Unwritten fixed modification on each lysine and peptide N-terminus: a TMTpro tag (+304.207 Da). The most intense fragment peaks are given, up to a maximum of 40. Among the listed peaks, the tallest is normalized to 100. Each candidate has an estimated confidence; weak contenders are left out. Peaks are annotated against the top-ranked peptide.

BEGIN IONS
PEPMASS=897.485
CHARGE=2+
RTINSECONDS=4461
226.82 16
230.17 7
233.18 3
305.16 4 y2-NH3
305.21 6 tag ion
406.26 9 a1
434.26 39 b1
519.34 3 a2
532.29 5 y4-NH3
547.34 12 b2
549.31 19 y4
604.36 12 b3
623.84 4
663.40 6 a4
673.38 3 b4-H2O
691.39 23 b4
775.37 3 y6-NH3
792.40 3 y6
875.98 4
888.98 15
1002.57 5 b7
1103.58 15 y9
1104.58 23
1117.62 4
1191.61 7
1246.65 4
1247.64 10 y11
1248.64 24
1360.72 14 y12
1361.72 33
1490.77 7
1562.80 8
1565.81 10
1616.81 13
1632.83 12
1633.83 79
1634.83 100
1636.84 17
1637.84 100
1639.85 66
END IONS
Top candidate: ELGSPTLNENLFR - 99%
PTMs: only the fixed ones; Intensity explained: 26%; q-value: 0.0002; Source protein: DNA-directed RNA polymerase subunit alpha (rpoA, Q6MJ36); Species: Bdellovibrio bacteriovorus; Order not fixed by the main ion series: P5-L7, N8-E9, N10-R13

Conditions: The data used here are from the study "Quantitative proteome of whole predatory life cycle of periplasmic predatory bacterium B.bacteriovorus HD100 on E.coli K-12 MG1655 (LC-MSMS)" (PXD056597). Taxonomy: Bdellovibrio bacteriovorus HD100. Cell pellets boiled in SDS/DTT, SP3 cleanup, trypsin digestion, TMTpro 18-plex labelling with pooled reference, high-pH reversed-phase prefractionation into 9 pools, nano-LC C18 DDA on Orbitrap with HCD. Sample details: strain: HD100 and K-12 MG1655; material: cell pellet; genotype: wild type; medium: Ca/HEPES buffer. enzyme=trypsin. Measured on Orbitrap Fusion Lumos.